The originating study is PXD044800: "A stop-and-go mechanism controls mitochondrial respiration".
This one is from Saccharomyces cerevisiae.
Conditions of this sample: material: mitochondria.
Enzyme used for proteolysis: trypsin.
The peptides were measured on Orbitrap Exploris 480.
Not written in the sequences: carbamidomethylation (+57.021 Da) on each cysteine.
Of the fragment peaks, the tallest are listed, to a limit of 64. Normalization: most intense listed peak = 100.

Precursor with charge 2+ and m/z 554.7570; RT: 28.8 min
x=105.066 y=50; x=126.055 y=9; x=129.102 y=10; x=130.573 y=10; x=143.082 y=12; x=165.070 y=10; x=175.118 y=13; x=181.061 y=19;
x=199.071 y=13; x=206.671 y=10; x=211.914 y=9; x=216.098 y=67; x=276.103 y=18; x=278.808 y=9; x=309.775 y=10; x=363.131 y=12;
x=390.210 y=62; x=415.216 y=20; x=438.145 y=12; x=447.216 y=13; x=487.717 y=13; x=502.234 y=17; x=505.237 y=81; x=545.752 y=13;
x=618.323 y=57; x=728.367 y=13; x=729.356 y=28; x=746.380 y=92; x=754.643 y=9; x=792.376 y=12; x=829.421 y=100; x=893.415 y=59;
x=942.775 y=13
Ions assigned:
175.118	y1 +R
390.210	y4 +SGA
505.237	y5 +D
618.323	y6 +L
746.380	y7 +Q
893.415	y8 +M(ox)
447.216	y8++
216.098	b2 +SQ
363.131	b3 +M(ox)
728.367	y7-H2O
729.356	y7-NH3
829.421	y8-CH4SO
502.234	y9-H2O++
199.071	b2-NH3
545.752	prec-H2O++
276.103	int. QM(ox)
Top hit: SQM(ox)QLDSGAR 0.99
PTMs: oxidation on M3
Calculated monoisotopic mass: 1107.4979 Da
Cleavages seen: 6 of 9
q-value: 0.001
Source protein: Peroxisomal long-chain fatty acid import protein 2 (PXA1, P41909)
Protein positions: 111-120
Taxon: Saccharomyces cerevisiae
Observed mass: 1107.499 Da
Residues whose order the peaks leave open: S1-Q2, S7-A9